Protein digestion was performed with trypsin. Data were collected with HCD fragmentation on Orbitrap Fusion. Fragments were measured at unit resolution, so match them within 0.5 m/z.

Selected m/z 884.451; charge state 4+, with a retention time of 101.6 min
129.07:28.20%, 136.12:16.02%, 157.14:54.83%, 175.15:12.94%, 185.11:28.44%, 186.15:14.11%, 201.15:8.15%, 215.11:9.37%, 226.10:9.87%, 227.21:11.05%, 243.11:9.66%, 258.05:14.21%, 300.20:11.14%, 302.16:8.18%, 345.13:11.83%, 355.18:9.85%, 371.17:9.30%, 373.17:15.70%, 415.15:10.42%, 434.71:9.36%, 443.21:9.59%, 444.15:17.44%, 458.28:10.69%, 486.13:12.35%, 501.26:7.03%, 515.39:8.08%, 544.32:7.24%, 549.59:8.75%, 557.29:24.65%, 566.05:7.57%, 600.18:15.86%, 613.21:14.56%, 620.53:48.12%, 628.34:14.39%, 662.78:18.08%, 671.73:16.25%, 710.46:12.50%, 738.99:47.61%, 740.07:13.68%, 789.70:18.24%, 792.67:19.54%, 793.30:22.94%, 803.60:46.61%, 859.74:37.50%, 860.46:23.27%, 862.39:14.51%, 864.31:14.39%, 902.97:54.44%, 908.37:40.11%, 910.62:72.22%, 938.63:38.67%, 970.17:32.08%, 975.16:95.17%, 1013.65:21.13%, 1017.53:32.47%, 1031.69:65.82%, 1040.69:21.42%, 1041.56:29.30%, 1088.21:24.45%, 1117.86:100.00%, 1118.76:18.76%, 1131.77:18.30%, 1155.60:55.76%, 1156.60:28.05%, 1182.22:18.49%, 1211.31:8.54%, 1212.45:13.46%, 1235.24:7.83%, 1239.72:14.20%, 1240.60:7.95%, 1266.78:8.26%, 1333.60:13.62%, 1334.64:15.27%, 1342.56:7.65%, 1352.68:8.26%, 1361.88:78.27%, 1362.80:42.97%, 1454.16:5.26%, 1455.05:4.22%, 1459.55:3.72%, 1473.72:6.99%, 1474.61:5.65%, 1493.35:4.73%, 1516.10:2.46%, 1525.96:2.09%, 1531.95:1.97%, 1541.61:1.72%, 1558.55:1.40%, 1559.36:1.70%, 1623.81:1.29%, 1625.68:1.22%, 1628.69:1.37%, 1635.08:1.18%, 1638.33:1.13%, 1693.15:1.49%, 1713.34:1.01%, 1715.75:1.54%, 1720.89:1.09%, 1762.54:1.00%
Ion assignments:
y1 +R	175.15
y7^2+	443.21
y12^2+	710.46
y13^2+ +G	738.99
y14^2+ +E	803.60
y17^2+ +ETL	975.16
y18^2+ +L	1031.69
y19^2+ +L	1088.21
y20^2+ +S	1131.77
y21^2+ +T	1182.22
y22^2+ +D	1239.72
y24^2+ +PF	1361.88
y24^3+	908.37
y26^2+ +GK	1454.16
y26^3+	970.17
y28^3+ +AA	1017.53
y31^3+ +DDA	1117.86
b2 +AI	185.11
b3 +D	300.20
b4 +D	415.15
b5 +A	486.13
b6 +A	557.29
b7 +A	628.34
b15	1473.72
b17 +LE	1715.75
b27^3+	938.63
y24-H2O^2+	1352.68
b14-H2O	1342.56
a5	458.28
a2 or y1-H2O	157.14
y16^2+ or b10	910.62
y32^3+ or b12-NH3	1155.60
imm(Y)	136.12
b15 13C	1474.61
Sequence: AIDDAAAGKPFDTSLLETLEGLAHRGYTEGFLR - 0.99
Matched intensity: 56%; Cleavages seen: 20 of 32; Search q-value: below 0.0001; Observed mass: 3533.775 Da